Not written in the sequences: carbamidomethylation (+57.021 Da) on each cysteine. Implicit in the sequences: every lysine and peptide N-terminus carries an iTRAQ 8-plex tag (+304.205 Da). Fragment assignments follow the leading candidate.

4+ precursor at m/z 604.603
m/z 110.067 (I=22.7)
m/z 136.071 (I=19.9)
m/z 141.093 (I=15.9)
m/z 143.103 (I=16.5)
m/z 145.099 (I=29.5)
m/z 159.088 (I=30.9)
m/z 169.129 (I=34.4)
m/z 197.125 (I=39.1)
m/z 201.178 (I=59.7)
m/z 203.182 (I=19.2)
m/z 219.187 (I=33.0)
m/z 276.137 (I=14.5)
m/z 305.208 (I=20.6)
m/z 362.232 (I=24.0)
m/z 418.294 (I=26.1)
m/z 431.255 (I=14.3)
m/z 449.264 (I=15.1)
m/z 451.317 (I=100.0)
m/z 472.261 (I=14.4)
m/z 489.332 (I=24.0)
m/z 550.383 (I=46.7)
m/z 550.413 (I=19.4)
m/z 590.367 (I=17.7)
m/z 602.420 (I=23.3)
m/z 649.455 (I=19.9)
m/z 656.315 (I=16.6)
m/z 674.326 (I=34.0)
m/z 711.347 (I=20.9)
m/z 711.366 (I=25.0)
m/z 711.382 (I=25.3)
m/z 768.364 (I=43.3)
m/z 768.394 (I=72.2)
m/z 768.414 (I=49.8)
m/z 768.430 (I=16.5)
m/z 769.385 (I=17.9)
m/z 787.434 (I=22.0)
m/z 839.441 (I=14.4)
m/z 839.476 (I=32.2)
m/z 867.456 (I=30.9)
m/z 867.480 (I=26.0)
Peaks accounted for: 451.317 = y1, 768.394 = b5, 550.383 = y2, 867.456 = b6, 711.366 = b4, 362.232 = b1, 649.455 = y3, 449.264 = b2, 431.255 = b2-18
Candidate peptides:
1. GSFDGVPVFQSDLLVVK: very high, 99%
Monoisotopic mass: 2414.3671 Da
Neutral mass: 2414.383 Da

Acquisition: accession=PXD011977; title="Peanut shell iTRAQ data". Sample from Arachis hypogaea. Recorded for this sample: run type: fraction series; material: shell; extract: high-pH reversed-phase peptide fraction; itraq channels: mixed treatment conditions. Proteolytic enzyme: trypsin. Mass spectrometer used: TripleTOF 5600.